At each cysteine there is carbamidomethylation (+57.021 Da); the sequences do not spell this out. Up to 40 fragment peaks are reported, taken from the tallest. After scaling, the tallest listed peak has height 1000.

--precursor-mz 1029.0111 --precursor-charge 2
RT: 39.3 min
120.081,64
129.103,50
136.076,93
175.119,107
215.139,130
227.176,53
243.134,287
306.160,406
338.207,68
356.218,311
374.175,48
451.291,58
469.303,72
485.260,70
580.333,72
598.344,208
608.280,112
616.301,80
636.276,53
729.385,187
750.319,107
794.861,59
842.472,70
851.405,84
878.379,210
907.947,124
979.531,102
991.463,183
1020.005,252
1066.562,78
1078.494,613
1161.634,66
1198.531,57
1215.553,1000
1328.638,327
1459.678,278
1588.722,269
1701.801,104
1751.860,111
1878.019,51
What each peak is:
175.119 y(1)
306.160 y(2)
636.276 y(5)
750.319 y(6)
878.379 y(7)
991.463 y(8)
1078.494 y(9)
1215.553 y(10)
608.280 y(10)^2+
1328.638 y(11)
1459.678 y(12)
1588.722 y(13)
794.861 y(13)^2+
1701.801 y(14)
851.405 y(14)^2+
907.947 y(15)^2+
243.134 b(2)
356.218 b(3)
469.303 b(4)
598.344 b(5)
729.385 b(6)
842.472 b(7)
979.531 b(8)
1066.562 b(9)
1751.860 b(15)
1198.531 y(10)-NH3
338.207 b(3)-H2O
451.291 b(4)-H2O
580.333 b(5)-H2O
1161.634 b(10)-H2O
215.139 a(2)
1020.005 prec-H2O^2+
227.176 internal IL
374.175 internal LEM
First choice: EILLEMIHSIQNSQDMR
Match confidence: firm, 99%
Modified residues: none | Error: -0.2 ppm | Cleavages seen: 13 of 16 | From protein: BAG family molecular chaperone regulator 2 (BAG2, O95816) | Protein positions: 54-70 | Organism: Homo sapiens | Measured neutral mass: 2056.008 Da | Residues the ladder does not order: E1-I2, S13-D15

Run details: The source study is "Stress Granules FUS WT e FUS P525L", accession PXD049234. The sample under study is from Homo sapiens. Recorded for this sample: material: stress granule immunoprecipitate; genotype: FUS P525L; treatment: anti-GFP pull-down (GFP-G3BP1); stress: sodium arsenite 0.5 mM. The peptides result from digestion with trypsin. MS2 spectra: HCD, acquired on Orbitrap Exploris 480.